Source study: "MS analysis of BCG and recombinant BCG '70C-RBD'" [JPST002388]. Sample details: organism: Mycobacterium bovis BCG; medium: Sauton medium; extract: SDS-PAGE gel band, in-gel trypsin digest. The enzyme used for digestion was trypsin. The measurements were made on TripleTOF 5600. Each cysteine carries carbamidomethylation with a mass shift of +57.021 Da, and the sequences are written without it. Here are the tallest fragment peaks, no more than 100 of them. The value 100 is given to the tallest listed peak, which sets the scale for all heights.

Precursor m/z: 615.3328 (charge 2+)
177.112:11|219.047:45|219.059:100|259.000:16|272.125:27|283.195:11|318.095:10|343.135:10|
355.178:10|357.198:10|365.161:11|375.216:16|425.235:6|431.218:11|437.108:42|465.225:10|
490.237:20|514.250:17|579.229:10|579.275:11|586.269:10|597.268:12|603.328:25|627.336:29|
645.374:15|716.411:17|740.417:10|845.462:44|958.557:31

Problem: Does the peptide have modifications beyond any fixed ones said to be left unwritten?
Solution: The answer is no.

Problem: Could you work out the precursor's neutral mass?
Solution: Taking the proton mass 1.00728 off the m/z and then multiplying by 2 gives 1228.651 Da.

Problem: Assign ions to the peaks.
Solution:
y5	603.328
y6	716.411
y7	845.462
y8	958.557
b3	272.125
b5	514.250
b6	627.336
b7	740.417

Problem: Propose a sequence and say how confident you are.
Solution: GDVLELIDDIK
Posterior probability: 99%

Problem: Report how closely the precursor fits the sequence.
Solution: Theoretical m/z 615.3348; mass error -3.3 ppm.

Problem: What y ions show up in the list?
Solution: y5, y6, y7 and y8.

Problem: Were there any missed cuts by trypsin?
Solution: Missed sites: 0.

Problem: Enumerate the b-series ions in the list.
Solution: b3, b5, b6 and b7.